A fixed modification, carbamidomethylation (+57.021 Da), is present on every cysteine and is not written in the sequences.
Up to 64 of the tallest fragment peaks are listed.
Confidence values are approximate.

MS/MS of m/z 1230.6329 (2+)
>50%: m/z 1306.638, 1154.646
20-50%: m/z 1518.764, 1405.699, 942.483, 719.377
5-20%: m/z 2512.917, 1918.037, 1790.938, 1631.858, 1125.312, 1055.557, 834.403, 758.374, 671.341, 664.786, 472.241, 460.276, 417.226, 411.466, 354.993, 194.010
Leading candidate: KVEDAGASAILVGGSSAIDQMELAK
Probability: 0.90
Modified residues: none; Theoretical neutral mass: 2459.2578 Da; Precursor mass error: -2.6 ppm; Share of listed intensity explained: 85%; Cleavages seen: 10 of 24; From protein: Geranylgeranylglyceryl phosphate synthase (NVIE_020530, A0A060HLD8); Protein positions: 44-68; Order not shown by the fragments: K1-D4, A5-A7, G13-I18, Q20-M21, E22-K25
Fragment assignments:
  460.276 y4
  719.377 y6 +QM
  834.403 y7 +D
  1306.638 y13
  1405.699 y14 +V
  1518.764 y15 +L
  1631.858 y16 +I
  472.241 b4
  671.341 b7 +AGA
  758.374 b8 +S
  942.483 b10 +AI
  1055.557 b11 +L
  1154.646 b12 +V

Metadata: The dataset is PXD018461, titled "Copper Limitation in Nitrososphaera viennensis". Biological source: Nitrososphaera viennensis EN76. Digestion: trypsin. Spectra from Q Exactive Plus. Note that fragments of known charge are reported as if singly charged.